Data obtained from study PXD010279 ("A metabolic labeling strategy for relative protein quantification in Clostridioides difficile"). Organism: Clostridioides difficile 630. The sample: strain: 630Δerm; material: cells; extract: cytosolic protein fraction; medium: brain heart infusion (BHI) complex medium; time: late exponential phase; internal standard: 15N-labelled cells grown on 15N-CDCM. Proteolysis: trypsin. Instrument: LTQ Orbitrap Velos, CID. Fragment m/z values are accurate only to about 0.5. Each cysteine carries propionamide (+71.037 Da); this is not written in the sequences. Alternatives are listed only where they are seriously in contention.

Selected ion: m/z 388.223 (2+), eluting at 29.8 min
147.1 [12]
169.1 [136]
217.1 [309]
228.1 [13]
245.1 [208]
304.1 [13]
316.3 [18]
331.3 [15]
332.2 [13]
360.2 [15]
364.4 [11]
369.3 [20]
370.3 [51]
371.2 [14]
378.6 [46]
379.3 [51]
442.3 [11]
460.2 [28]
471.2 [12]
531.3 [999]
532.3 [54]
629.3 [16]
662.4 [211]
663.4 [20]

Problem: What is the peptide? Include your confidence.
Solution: IMAEAIK
Confidence in the match: firm

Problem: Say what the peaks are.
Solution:
ion	m/z
y1	147.1
a2	217.1
b2	245.1
prec-H2O²⁺	379.3
y4	460.2
y5	531.3
y5 isotope	532.3
b6	629.3
y6	662.4
y6 isotope	663.4

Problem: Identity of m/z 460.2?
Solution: The peak at m/z 460.2 comes from y4, that is, the last 4 residues (EAIK), charge 1+.

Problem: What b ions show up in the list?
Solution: b2 and b6.

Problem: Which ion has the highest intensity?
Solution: m/z 531.3, ion y5, the last 5 residues (AEAIK), charge 1+.

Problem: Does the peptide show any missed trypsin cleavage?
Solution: No missed sites.